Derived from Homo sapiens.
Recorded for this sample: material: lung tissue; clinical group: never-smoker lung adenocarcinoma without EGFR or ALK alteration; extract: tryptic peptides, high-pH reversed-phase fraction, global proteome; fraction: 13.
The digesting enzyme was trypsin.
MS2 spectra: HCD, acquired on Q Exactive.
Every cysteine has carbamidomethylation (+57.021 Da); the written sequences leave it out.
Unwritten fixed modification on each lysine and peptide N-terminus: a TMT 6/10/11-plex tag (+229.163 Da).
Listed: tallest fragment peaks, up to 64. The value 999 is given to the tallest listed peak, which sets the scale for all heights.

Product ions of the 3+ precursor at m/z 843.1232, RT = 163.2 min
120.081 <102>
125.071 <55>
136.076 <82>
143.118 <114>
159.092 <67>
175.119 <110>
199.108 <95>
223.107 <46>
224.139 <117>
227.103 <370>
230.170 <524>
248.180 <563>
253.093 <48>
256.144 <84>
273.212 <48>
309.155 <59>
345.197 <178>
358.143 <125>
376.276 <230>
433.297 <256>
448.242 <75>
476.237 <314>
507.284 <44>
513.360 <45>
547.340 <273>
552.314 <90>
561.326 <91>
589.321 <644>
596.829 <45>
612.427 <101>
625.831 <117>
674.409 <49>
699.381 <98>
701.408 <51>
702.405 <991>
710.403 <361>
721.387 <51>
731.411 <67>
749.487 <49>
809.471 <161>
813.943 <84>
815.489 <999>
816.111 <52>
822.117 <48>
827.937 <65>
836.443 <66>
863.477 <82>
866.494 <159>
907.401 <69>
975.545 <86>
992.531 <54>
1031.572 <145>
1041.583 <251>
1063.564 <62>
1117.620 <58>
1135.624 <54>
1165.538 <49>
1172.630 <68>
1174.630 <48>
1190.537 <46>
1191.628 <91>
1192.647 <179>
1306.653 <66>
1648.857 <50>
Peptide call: DMIILPEMVGSM(ox)VGVYNGK, medium / DMIILPEM(ox)VGSMVGVYNGK, very low
The doubt is over which residue is modified.
Protein match: Small ribosomal subunit protein uS19 (RPS15, P62841)
Protein's organism: Homo sapiens
Precursor neutral mass: 2526.348 Da
Peak identities for the first candidate: 136.076 = imm Y, 199.108 = internal PE-CO, 227.103 = internal PE, 230.170 = intact tag, 345.197 = b1, 358.143 = internal PEM, 376.276 = y1, 433.297 = y2, 448.242 = a2, 476.237 = b2, 547.340 = y3, 561.326 = a3, 589.321 = b3, 674.409 = a4, 702.405 = b4, 710.403 = y4, 809.471 = y5, 815.489 = b5, 866.494 = y6, 1041.583 = b7, 1135.624 = y9-CH4SO, 1172.630 = b8, 1192.647 = y10-CH4SO, 1648.857 = y14-CH4SO